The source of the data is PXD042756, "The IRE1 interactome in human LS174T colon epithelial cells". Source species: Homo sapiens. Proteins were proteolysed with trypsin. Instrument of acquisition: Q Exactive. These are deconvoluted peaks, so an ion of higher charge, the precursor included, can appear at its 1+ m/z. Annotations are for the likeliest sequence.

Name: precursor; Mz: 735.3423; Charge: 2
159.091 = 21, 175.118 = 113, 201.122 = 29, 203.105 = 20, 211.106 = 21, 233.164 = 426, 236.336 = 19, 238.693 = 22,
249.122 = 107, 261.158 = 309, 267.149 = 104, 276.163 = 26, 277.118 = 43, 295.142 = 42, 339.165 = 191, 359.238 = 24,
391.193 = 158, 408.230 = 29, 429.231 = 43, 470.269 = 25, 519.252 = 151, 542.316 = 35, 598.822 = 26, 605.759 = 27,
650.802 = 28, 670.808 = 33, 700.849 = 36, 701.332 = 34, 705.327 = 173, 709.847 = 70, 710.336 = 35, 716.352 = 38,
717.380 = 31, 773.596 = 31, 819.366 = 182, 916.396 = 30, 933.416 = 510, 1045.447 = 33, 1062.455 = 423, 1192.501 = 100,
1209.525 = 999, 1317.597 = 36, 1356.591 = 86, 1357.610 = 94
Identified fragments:
175.12,y(1)
391.19,y(3)
519.25,y(4)
705.33,y(5)
819.37,y(6)
933.42,y(7)
1062.46,y(8)
1209.53,y(9)
1356.59,y(10)
261.16,b(2)
408.23,b(3)
916.40,y(7)-NH3
1192.50,y(9)-NH3
233.16,a(2)
249.12,internal FE-CO
267.15,internal FF-CO
277.12,internal FE
295.14,internal FF
159.09,imm. W
Interpretation: IFFENNWQSER (near certain)
PTMs: none | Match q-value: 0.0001 | Species: Homo sapiens | Neutral mass: 1468.670 Da | Termini: one end was not made by the enzyme | Residues the ladder does not order: S9-E10